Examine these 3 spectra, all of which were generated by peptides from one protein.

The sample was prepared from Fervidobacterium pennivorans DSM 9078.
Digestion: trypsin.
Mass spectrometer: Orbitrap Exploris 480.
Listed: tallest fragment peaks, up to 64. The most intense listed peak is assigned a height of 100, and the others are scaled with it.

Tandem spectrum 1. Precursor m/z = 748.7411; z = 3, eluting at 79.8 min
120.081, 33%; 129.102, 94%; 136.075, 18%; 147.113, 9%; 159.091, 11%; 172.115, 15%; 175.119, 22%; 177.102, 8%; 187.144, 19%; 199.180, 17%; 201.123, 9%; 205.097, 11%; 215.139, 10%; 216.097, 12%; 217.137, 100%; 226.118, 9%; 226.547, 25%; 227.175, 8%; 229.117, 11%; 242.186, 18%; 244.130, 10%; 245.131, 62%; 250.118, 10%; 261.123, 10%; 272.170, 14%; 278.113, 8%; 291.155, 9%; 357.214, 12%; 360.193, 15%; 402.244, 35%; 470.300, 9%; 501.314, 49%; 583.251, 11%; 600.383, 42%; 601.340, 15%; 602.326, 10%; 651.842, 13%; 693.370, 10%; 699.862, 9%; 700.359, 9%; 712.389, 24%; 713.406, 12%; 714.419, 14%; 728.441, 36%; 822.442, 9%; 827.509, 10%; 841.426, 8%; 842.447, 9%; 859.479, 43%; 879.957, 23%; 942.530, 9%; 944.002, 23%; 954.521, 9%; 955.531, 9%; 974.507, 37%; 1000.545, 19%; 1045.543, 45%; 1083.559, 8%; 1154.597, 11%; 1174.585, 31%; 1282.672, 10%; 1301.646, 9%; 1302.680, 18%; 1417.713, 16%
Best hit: MILKDIIDKEADMQVVGVAR (prob. 0.99)
Identified fragments: 175.119: y(1), 199.180: internal IL-CO, 201.123: internal DI-CO, 217.137: a(2), 227.175: internal IL, 229.117: internal DI, 242.186: internal LK, 244.130: internal KD, 245.131: b(2), 357.214: internal LKD, 402.244: y(4), 470.300: internal ILKD, 501.314: y(5), 600.383: y(6), 601.340: b(5), 651.842: y(12) 2+, 693.370: b(12) 2+, 700.359: y(13)-H2O 2+, 714.419: b(6), 728.441: y(7), 822.442: y(15) 2+, 827.509: b(7), 842.447: y(8)-NH3, 859.479: y(8), 879.957: y(16) 2+, 942.530: b(8), 944.002: y(17) 2+, 974.507: y(9), 1000.545: y(18) 2+, 1045.543: y(10), 1174.585: y(11), 1302.680: y(12), 1417.713: y(13)

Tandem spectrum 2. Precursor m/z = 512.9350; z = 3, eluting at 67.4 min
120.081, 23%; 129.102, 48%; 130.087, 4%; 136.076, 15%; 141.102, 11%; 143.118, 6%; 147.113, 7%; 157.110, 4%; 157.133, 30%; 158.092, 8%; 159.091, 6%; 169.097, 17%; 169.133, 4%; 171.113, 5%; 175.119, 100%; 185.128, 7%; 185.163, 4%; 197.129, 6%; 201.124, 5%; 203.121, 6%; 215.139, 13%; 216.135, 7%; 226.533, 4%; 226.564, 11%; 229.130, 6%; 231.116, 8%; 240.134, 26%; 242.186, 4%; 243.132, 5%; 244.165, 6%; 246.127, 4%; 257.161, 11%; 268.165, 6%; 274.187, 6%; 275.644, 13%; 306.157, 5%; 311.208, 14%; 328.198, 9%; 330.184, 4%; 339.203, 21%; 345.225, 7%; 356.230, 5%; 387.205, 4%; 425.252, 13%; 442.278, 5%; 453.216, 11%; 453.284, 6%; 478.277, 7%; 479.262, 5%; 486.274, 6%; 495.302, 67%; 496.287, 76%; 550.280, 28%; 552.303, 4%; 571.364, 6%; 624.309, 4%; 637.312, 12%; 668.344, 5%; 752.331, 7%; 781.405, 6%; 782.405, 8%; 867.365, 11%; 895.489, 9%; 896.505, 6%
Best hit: IKVMVVDDSPFMR (prob. 0.99)
Identified fragments: 120.081: immonium F, 158.092: y(1)-NH3, 175.119: y(1), 242.186: b(2), 275.644: y(4) 2+, 306.157: y(2), 330.184: internal VMV, 550.280: y(4), 571.364: b(5), 637.312: y(5), 752.331: y(6), 867.365: y(7)

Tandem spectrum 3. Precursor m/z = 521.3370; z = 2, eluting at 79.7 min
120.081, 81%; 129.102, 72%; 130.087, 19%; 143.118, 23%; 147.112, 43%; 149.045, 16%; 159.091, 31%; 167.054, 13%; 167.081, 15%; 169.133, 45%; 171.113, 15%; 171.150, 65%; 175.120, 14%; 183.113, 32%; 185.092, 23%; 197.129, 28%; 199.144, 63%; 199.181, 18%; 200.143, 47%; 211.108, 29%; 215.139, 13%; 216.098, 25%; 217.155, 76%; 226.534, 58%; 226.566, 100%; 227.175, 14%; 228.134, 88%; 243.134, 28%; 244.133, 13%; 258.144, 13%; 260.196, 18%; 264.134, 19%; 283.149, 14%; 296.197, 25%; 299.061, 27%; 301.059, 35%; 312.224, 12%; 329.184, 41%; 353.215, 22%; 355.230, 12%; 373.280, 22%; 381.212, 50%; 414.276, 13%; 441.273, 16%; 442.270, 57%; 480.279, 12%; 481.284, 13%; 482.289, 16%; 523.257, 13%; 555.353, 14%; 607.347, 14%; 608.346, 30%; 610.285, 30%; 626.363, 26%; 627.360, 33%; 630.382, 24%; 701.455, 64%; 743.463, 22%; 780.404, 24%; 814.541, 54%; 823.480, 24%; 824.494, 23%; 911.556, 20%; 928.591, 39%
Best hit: INISQILLK (prob. 0.99)
Identified fragments: 129.102: y(1)-H2O, 130.087: y(1)-NH3, 147.112: y(1), 200.143: a(2), 211.108: b(2)-NH3, 228.134: b(2), 260.196: y(2), 329.184: internal ISQ, 373.280: y(3), 701.455: y(6), 814.541: y(7), 911.556: y(8)-NH3, 928.591: y(8)

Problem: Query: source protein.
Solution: Protein-glutamate methylesterase/protein-glutamine glutaminase (cheB, H9UCJ2).

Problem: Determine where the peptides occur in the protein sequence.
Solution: IKVMVVDDSPFMR (6-18), MILKDIIDKEADMQVVGVAR (19-38), INISQILLK (135-143).

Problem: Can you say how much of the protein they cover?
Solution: The peptides cover 42 of the 345 residues, i.e. 12%.